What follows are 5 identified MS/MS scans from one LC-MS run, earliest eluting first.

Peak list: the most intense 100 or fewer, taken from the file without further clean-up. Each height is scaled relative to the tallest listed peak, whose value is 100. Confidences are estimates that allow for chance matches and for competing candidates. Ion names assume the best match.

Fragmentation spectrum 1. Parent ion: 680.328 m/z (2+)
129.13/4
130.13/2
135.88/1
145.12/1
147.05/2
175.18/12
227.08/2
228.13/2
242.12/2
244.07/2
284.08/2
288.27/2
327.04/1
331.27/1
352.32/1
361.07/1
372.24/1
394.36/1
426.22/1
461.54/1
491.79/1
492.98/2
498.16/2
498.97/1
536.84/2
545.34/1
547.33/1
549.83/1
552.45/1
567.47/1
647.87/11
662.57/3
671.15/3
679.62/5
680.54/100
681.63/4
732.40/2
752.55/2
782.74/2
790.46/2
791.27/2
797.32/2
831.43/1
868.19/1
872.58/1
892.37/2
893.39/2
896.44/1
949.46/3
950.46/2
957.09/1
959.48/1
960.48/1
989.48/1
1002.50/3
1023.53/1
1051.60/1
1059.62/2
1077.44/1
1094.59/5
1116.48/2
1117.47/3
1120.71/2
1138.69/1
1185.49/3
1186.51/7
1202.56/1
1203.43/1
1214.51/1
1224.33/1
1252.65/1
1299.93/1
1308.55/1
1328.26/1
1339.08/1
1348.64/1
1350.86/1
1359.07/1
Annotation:
- y1+, 175.18
- y3+, 361.07
- y8+, 896.44
- y9+, 1059.62
- y10+, 1116.48
- b2+, 244.07
- b11+, 1185.49
- b2-NH3+, 227.08
- b3-NH3+, 284.08
- p-H2O++, 671.15
- Y immonium, 135.88
Call: SRGYGFVTMADR [0.98]

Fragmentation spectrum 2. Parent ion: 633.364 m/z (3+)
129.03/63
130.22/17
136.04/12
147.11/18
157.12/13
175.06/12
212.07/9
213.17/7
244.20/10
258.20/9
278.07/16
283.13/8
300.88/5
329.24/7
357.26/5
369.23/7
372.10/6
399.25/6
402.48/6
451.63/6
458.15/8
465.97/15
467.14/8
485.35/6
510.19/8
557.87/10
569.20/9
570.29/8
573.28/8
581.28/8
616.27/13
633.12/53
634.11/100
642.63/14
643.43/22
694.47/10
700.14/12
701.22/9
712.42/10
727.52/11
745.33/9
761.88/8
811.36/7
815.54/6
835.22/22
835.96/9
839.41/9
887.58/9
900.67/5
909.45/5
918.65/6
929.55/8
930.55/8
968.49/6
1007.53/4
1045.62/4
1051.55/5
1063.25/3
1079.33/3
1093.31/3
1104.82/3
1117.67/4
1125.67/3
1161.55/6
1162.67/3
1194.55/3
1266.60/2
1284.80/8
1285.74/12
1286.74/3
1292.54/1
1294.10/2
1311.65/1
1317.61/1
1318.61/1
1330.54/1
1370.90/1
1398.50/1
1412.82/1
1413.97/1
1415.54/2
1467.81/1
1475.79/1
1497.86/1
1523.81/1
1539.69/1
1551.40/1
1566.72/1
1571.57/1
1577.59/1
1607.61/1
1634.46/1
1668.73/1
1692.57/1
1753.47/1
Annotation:
- y1+, 147.11
- y2+, 278.07
- y7+, 745.33
- y9++, 465.97
- y10+, 1045.62
- y13+, 1284.80
- y13++, 642.63
- y17++, 835.22
- b3+, 329.24
- b5+, 485.35
- b10+, 968.49
- b16++, 761.88
- b17++, 811.36
- y1-H2O+, 129.03
- y4-H2O+, 458.15
- y7-H2O+, 727.52
- y13-H2O+, 1266.60
- b2-H2O+, 212.07
- b4-NH3+, 369.23
- b11-H2O+, 1007.53
- b14-NH3+, 1292.54
Call: KTVGVEPAADGKGVIVVMK [0.99]

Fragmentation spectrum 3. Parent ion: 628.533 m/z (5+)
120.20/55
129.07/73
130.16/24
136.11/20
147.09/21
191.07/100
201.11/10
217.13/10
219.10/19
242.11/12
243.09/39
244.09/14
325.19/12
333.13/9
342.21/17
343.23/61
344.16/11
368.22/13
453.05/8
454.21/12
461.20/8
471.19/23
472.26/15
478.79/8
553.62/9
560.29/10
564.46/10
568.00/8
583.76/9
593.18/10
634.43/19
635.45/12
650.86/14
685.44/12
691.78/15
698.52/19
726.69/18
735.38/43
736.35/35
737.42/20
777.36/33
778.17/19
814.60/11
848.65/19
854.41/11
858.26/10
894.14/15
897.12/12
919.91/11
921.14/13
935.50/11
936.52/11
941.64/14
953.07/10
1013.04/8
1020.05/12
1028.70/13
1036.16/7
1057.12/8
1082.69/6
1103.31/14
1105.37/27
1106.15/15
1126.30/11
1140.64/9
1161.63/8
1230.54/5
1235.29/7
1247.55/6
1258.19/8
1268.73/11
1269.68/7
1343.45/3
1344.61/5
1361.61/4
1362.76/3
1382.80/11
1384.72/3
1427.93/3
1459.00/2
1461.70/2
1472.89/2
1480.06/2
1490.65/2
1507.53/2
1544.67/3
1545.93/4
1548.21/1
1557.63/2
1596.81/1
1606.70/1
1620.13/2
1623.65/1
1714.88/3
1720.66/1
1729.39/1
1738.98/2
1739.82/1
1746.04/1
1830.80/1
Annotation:
- y1+, 147.09
- y3+, 343.23
- y4+, 471.19
- y5+, 634.43
- y6+, 735.38
- y6++, 368.22
- y7+, 848.65
- y8+, 935.50
- y9+, 1082.69
- y11+, 1268.73
- y13+, 1544.67
- y15+, 1738.98
- y19++, 1105.37
- b2+, 219.10
- b3+, 333.13
- b4+, 461.20
- b5+, 560.29
- y1-H2O+, 129.07
- y3-H2O+, 325.19
- y4-NH3+, 454.21
- b2-H2O+, 201.11
- b12-H2O+, 1382.80
- b18-H2O++, 1020.05
- a2+, 191.07
- F immonium, 120.20
- Y immonium, 136.11
Call: AFNQVEIKPEMIGHYLGEFSITYKPVK [0.99]

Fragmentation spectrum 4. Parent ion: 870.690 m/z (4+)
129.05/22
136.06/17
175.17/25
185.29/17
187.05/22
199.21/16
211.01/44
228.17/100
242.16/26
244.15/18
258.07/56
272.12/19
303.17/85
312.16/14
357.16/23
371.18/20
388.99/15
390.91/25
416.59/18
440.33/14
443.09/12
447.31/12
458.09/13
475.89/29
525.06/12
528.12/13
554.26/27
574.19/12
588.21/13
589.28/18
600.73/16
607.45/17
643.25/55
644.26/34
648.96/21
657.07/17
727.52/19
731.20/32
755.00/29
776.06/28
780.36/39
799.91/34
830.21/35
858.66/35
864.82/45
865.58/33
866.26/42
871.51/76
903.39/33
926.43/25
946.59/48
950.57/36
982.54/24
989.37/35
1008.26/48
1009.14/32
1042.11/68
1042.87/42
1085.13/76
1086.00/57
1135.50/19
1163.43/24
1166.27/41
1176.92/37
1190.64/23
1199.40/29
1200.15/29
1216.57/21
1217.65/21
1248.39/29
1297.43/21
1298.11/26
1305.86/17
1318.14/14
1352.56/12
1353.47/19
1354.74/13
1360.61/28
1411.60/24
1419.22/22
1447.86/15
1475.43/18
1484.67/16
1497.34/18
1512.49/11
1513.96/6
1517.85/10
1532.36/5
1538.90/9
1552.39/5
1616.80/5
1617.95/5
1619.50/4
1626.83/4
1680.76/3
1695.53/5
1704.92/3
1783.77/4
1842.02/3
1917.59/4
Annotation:
- y1+, 175.17
- y2+, 303.17
- y5+, 643.25
- y6+, 780.36
- y6++, 390.91
- y8+, 950.57
- y8++, 475.89
- y21++, 1163.43
- y21+++, 776.06
- y23++, 1248.39
- y24++, 1298.11
- y25+++, 903.39
- y27+++, 989.37
- y28+++, 1008.26
- y29+++, 1042.11
- y30++, 1626.83
- y30+++, 1085.13
- b2+, 228.17
- b3+, 357.16
- b4+, 458.09
- b5++, 258.07
- b14+, 1513.96
- b23++, 1216.57
- b27+++ or y26+++, 946.59
- b27++ or y26++, 1419.22
- p-H2O++++, 866.26
Call: VQETGEEIVVATTRVETMLGDTAVAVHPQDQR [0.99]

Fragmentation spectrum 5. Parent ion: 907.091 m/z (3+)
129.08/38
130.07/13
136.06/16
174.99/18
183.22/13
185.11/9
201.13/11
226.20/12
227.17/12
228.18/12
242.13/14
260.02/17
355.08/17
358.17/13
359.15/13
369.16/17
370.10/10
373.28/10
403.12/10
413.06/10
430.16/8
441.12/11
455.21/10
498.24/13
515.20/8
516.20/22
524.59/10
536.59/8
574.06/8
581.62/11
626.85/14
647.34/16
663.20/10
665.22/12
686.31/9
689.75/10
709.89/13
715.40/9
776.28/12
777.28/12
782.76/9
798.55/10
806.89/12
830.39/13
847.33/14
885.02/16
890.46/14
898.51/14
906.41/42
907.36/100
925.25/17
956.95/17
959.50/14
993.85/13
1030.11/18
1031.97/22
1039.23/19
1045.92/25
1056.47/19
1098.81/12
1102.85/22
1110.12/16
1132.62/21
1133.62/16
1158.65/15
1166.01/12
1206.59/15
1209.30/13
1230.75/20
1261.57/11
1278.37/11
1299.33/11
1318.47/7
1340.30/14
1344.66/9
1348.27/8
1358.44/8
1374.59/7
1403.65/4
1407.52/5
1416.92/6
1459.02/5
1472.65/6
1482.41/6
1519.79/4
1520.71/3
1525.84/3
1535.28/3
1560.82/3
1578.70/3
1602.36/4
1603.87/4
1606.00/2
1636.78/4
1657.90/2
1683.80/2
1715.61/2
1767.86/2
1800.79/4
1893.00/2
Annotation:
- y1+, 174.99
- y3+, 403.12
- y5+, 647.34
- y6+, 776.28
- y10+, 1261.57
- y11+, 1374.59
- y17++, 1045.92
- b3-H2O+, 369.16
- b14-H2O+, 1683.80
- a3+, 359.15
- b4-H2O+ or y4-H2O+, 498.24
- b4+ or y4+, 516.20
- y18++ or b18++, 1102.85
Call: EEQELSEEDKQLQDELEMLVER [0.99]

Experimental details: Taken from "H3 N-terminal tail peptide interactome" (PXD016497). Organism: Xenopus laevis. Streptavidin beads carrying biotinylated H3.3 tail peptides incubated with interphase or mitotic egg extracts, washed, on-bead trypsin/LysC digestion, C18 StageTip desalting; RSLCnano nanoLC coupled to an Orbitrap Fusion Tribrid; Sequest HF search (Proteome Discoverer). The sample: material: egg extract; extract: biotinylated H3.3 N-terminal tail peptide pull-down, streptavidin beads. Digestion enzyme: trypsin. The method of fragmentation was HCD. Fragment tolerance: 0.5 m/z.